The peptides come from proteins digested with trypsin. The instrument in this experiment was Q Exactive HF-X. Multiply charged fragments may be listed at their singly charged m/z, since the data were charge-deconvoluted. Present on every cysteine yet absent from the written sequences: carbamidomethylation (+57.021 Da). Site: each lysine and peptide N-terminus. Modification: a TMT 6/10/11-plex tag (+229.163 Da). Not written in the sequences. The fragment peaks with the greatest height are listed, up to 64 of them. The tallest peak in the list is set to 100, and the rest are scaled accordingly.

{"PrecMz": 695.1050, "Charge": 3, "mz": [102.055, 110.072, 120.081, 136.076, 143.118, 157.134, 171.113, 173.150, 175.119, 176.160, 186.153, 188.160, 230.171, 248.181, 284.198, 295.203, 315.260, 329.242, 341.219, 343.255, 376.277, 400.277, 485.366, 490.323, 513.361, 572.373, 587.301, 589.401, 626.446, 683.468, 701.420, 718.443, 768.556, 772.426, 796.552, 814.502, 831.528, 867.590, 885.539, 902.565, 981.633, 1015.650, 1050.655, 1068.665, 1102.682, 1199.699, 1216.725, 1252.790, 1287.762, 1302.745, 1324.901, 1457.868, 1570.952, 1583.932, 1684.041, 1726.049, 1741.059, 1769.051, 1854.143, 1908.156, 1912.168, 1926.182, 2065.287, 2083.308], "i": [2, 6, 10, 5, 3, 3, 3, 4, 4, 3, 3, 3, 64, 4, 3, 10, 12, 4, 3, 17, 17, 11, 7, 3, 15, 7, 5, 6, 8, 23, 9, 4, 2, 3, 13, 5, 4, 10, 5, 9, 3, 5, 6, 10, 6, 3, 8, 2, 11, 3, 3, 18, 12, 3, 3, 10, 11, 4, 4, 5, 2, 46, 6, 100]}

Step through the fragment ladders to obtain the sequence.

Neutral mass 2082.293 Da (precursor m/z 695.1050, 3+).

y ions: C-terminus first, starting mass water plus a proton (19.018):
y1 376.277: +357.259 = K(+229.16)
y3 589.401: +213.124 = a gap that could be G + R, or N + V
y4 718.443: +129.042 = E
y5 831.528: +113.085 = L/I
y6 902.565: +71.037 = A
y7 1015.650: +113.085 = L/I
y8 1102.682: +87.032 = S
y9 1216.725: +114.043 = N
y10 1287.762: +71.037 = A
y12 1457.868: +170.106 = a gap that could be A + V, or G + L/I
y13 1570.952: +113.084 = L/I
y14 1684.041: +113.089 = L/I
y15 1741.059: +57.018 = G
Gap between the last y ion and the whole peptide (MH+): 342.24 = L/I with the terminal +229.16

For the b series, read from the N-terminus and start from a proton (1.007):
b1 343.255: +342.248 = L/I with the terminal +229.16
b2 400.277: +57.022 = G
b3 513.361: +113.084 = L/I
b4 626.446: +113.085 = L/I
b5 683.468: +57.022 = G
b6 796.552: +113.084 = L/I
b7 867.590: +71.038 = A
b8 981.633: +114.043 = N
b9 1068.665: +87.032 = S
b11 1252.790: +184.125 = a gap that could be A + L/I

Partial sequence: LGLLGLANSLALE<gap 213.124>K. L stands for leucine or isoleucine, which have the same mass.

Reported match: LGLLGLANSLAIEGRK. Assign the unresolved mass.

213.124 = GR (calculated 213.123)
The whole peptide comes to 2082.293 Da, against 2082.293 measured.

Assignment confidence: 99%
Marked peaks: 102.055: imm E | 143.118: internal GL-CO | 171.113: internal GL | 230.171: whole tag | 284.198: internal GLL | 295.203: y3++ | 315.260: a1 | 341.219: internal GLLG | 343.255: b1 | 376.277: y1 | 400.277: b2 | 485.366: a3 | 513.361: b3 | 572.373: y3-NH3 | 589.401: y3 | 626.446: b4 | 683.468: b5 | 701.420: y4-NH3 | 718.443: y4 | 768.556: a6 | 796.552: b6 | 814.502: y5-NH3 | 831.528: y5 | 867.590: b7 | 885.539: y6-NH3 | 902.565: y6 | 981.633: b8 | 1015.650: y7 | 1050.655: b9-H2O | 1068.665: b9 | 1102.682: y8 | 1199.699: y9-NH3 | 1216.725: y9 | 1252.790: b11 | 1287.762: y10 | 1457.868: y12 | 1570.952: y13 | 1684.041: y14 | 1741.059: y15 | 2083.308: prec